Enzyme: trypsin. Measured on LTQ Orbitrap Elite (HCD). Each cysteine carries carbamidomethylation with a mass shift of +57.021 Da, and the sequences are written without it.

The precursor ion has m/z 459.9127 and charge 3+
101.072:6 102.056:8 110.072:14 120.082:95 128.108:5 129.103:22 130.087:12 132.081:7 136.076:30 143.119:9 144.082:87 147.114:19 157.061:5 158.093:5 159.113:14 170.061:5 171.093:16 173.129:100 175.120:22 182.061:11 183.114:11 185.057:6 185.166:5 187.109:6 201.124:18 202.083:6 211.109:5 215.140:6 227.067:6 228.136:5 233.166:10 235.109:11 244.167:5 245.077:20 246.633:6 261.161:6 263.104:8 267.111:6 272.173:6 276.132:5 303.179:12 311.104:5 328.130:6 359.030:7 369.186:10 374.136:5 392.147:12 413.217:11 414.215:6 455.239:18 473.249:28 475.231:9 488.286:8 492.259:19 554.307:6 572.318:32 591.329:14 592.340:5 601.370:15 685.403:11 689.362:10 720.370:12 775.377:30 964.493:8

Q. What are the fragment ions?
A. y1 +K at 147.114; y3 +HE at 413.217; y7 at 964.493; b2 +LN at 228.136; b6 at 689.362; y1-H2O at 129.103; y1-NH3 at 130.087; b2-NH3 at 211.109; int YLH at 414.215; imm. Q at 101.072; imm. E at 102.056; imm. H at 110.072; imm. F at 120.082; imm. Y at 136.076

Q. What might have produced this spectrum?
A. LNSVFQYLHEK [secure, 99%]